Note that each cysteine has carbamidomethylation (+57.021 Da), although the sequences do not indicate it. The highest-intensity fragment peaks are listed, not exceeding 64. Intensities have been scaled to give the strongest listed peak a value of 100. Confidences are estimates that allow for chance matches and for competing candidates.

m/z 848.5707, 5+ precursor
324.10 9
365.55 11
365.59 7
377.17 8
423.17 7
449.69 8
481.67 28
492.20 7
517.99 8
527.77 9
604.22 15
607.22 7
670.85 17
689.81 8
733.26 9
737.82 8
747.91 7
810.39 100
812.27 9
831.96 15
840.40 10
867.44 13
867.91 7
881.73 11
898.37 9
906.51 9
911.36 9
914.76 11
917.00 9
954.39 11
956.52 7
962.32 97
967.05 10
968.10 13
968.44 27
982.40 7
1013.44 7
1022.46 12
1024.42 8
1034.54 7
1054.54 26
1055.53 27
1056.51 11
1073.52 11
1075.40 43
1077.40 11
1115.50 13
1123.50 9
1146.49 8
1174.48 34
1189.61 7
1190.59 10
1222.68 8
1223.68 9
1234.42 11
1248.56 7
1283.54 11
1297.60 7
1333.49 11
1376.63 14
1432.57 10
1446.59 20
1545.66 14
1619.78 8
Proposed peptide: DRGCDENDIVYCVDDDDDHVVIPPQSHSEASNAAAQPK
P(correct): 90%
Chemical formula: C173H264N52O69S2
Precursor mass error: -0.4 ppm
Backbone bonds with an ion: 12 of 37
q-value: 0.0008
Observed mass: 4237.817 Da
Fragment assignments:
1073.52 y11
1297.60 y13
1619.78 y16
810.39 y16^2
1034.54 y20^2
881.73 y25^3
914.76 y26^3
968.10 y27^3
1022.46 y28^3
604.22 b5
733.26 b6
962.32 b8
481.67 b8^2
1075.40 b9
1174.48 b10
1055.53 y11-H2O
1056.51 y11-NH3
1077.40 b18-H2O^2
1146.49 a10
324.10 int. YC
423.17 int. VYC
968.44 y27^3 iso1

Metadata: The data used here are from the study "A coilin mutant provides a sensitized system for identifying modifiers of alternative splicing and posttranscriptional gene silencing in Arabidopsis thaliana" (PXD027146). Origin (species): Arabidopsis thaliana. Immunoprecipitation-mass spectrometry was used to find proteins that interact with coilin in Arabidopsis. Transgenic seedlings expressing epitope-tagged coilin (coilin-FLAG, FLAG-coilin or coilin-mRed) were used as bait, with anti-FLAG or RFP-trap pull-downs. Conditions of this sample: strain: Col-0; material: seedlings; time: 2 weeks old. The digest was prepared with trypsin. Run on Q Exactive, fragmented with HCD.